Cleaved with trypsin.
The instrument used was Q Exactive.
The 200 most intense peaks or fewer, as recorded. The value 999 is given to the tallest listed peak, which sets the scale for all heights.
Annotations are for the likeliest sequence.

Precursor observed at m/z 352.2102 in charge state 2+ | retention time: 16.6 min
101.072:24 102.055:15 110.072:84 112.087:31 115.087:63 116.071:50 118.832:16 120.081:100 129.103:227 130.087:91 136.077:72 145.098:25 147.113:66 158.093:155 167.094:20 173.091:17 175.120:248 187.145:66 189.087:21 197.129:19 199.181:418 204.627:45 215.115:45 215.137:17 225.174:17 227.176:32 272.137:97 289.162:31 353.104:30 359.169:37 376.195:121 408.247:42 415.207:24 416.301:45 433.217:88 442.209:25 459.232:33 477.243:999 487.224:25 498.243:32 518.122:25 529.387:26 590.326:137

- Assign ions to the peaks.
  112.087 -> imm(R-NH3), 158.093 -> y1-NH3, 175.120 -> y1, 189.087 -> int. TS, 199.181 -> a2, 215.115 -> y2-NH3, 227.176 -> b2, 272.137 -> y3-NH3, 289.162 -> y3, 359.169 -> y4-NH3, 376.195 -> y4, 459.232 -> y5-H2O, 477.243 -> y5, 590.326 -> y6

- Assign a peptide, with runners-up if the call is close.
  IITSGGR
Conf.: 98%

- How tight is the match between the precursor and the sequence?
  Calc. m/z 352.2085, error +4.8 ppm.

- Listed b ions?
  b2.

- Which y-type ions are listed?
  y1, y3, y4, y5 and y6.